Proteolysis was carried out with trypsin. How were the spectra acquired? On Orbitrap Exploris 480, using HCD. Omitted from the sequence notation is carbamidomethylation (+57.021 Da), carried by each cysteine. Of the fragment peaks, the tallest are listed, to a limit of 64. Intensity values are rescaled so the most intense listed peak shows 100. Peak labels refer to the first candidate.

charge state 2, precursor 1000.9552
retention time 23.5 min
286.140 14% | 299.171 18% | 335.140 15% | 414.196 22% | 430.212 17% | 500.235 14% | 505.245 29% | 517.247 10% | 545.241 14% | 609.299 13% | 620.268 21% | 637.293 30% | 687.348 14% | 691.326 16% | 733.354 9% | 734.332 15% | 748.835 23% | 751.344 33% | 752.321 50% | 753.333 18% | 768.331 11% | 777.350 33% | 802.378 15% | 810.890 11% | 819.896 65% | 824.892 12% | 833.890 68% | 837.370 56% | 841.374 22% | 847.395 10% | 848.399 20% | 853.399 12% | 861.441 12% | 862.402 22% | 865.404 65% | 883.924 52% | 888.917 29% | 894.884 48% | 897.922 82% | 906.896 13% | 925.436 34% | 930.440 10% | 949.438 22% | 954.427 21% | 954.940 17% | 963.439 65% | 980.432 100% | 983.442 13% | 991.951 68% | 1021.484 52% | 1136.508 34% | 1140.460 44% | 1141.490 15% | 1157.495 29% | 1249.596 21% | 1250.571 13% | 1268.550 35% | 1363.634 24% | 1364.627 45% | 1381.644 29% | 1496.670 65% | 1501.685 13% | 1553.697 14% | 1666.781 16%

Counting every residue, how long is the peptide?
Length: 19 residues.

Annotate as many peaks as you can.
335.14: y4, 505.25: y6 +GI, 620.27: y7 +D, 733.35: y8 +I, 861.44: y9 +K, 1021.48: y10 +C, 1136.51: y11 +D, 1249.60: y12 +I, 1364.63: y13 +D, 1501.69: y14 +H, 751.34: y14++, 837.37: y16++ +GD, 894.88: y17++ +D, 500.24: b5, 637.29: b6 +H, 752.32: b7 +D, 865.40: b8 +I, 980.43: b9 +D, 1140.46: b10 +C, 1268.55: b11 +K, 1381.64: b12 +I, 691.33: b12++, 1496.67: b13 +D, 748.84: b13++, 1553.70: b14 +G, 777.35: b14++, 1666.78: b15 +I, 833.89: b15++, 862.40: b16++ +G, 897.92: b17++ +A, 963.44: b18++ +M, 847.40: b8-H2O, 1363.63: b12-H2O, 824.89: b15-H2O++, 853.40: b16-H2O++, 888.92: b17-H2O++, 954.43: b18-H2O++, 954.94: b18-NH3++, 609.30: a6, 991.95: precursor-H2O++, 286.14: internal-IDG, 299.17: internal-GIGA, 517.25: internal-IDCK

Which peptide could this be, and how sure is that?
LVDGDHDIDCKIDGIGAMG
Certainty: confident